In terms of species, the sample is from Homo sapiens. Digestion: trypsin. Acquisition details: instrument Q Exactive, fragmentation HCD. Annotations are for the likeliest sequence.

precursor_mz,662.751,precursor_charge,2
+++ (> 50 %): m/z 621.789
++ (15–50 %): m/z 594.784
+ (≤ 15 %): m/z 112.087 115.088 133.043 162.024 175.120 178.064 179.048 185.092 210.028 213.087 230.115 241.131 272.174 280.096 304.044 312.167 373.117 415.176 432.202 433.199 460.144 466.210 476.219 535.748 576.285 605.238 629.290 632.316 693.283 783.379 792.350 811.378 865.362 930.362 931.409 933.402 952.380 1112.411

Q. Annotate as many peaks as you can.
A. 112.09: immonium R-17, 133.04: immonium C(cam), 179.05: y1, 185.09: a2, 213.09: b2, 280.10: y2, 373.12: b3, 476.22: y4, 605.24: y9^2, 632.32: y5, 792.35: y6, 952.38: y7, 1112.41: y8

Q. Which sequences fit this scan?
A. {"DPC[Carbamidomethyl]C[Carbamidomethyl]C[Carbamidomethyl]RPVTC[Carbamidomethyl]": "high"}

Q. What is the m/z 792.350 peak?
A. m/z 792.350 is assigned as y6, that is, the last 6 residues (CRPVTC), charge 1+.

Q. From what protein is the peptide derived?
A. Keratin-associated protein 2-1 (KRTAP2-1, Q9BYU5), residues 27 to 36; the same sequence is also encoded elsewhere (other genes: 2).

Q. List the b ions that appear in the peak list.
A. b2 and b3.

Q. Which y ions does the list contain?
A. y1, y2, y4, y5, y6, y7, y8 and y9.